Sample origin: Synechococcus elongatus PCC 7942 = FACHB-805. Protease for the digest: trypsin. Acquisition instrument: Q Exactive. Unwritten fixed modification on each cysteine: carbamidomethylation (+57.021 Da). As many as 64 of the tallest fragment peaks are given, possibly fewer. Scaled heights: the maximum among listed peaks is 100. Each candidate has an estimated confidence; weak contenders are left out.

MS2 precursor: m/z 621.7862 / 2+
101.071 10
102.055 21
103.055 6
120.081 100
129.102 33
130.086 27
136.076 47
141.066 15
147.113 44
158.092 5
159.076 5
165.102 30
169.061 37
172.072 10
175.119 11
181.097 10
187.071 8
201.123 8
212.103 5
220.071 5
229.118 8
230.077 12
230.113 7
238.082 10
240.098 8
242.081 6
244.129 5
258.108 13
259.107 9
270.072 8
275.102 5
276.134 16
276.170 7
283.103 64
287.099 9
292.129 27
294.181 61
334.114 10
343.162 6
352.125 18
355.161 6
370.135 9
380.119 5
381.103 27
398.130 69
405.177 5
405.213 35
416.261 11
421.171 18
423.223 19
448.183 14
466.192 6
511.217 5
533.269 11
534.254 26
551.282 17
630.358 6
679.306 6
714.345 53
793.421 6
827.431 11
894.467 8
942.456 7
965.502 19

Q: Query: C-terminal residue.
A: K = lysine.

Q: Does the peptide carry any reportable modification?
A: None to report.

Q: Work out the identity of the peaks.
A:
147.113 y(1) +K
294.181 y(2) +F
423.223 y(3) +E
551.282 y(4) +Q
714.345 y(5) +Y
827.431 y(6) +L
942.456 y(7) +D
187.071 b(2) +EG
129.102 y(1)-18
130.086 y(1)-17
276.170 y(2)-18
405.213 y(3)-18
533.269 y(4)-18
534.254 y(4)-17
169.061 b(2)-18
283.103 b(3)-18
398.130 b(4)-18
511.217 b(5)-18
102.055 a(1)
159.076 a(2)
172.072 internal GN
201.123 internal DL-28
229.118 internal DL
230.077 internal ND
230.113 internal QE-28
240.098 internal QE-18
258.108 internal QE
287.099 internal GND
292.129 internal YQ
343.162 internal NDL
405.177 internal QEF
421.171 internal YQE
101.071 imm Q
120.081 imm F
136.076 imm Y

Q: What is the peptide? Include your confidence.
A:
- EGNDLYQEFK | very strong
Likely interfering peptide: FQATYVDQLR (2+), giving y(1) 175.119, b(2) 276.134, y(3) 416.261, y(5) 630.358, y(6) 793.421, y(7) 894.467, y(8) 965.502